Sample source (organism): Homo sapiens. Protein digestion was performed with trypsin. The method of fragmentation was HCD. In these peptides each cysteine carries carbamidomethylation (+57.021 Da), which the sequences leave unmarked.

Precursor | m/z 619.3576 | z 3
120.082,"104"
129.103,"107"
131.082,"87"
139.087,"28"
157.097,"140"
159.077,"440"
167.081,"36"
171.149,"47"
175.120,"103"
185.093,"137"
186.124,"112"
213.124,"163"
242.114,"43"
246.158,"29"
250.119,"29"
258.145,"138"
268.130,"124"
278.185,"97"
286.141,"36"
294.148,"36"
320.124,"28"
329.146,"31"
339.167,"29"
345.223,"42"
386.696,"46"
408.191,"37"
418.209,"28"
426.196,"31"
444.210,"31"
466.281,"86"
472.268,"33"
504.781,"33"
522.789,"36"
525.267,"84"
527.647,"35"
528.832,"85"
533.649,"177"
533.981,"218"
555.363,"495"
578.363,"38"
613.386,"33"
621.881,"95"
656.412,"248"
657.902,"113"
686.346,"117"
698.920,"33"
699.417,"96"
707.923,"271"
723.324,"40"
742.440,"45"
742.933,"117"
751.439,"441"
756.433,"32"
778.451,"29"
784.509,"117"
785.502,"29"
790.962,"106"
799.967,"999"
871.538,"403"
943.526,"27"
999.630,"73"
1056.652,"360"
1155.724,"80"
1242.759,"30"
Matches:
1. TGVPSTASVGKSKTPLVAR, probability 0.99
Calculated monoisotopic mass: 1855.0527 Da | Matched intensity: 83% | Bonds covered: 15 of 18 | Protein's organism: Homo sapiens
Interpreted peaks: {"175.120": "y1", "246.158": "y2", "345.223": "y3", "555.363": "y5", "278.185": "y5^2", "656.412": "y6", "784.509": "y7", "871.538": "y8", "999.630": "y9", "1056.652": "y10", "528.832": "y10^2", "1155.724": "y11", "578.363": "y11^2", "1242.759": "y12", "621.881": "y12^2", "707.923": "y14^2", "751.439": "y15^2", "799.967": "y16^2", "533.649": "y16^3", "159.077": "b2", "258.145": "b3", "756.433": "b16^2", "698.920": "y14-18^2", "699.417": "y14-17^2", "742.440": "y15-18^2", "742.933": "y15-17^2", "790.962": "y16-18^2", "525.267": "b6-18", "131.082": "a2", "129.103": "int(GV-28)", "157.097": "int(GV)", "167.081": "int(PS-18)", "185.093": "int(PS)", "186.124": "int(GK)", "268.130": "int(PST-18)", "286.141": "int(PST)", "444.210": "int(PSTAS)", "533.981": "y16^3 M+1"}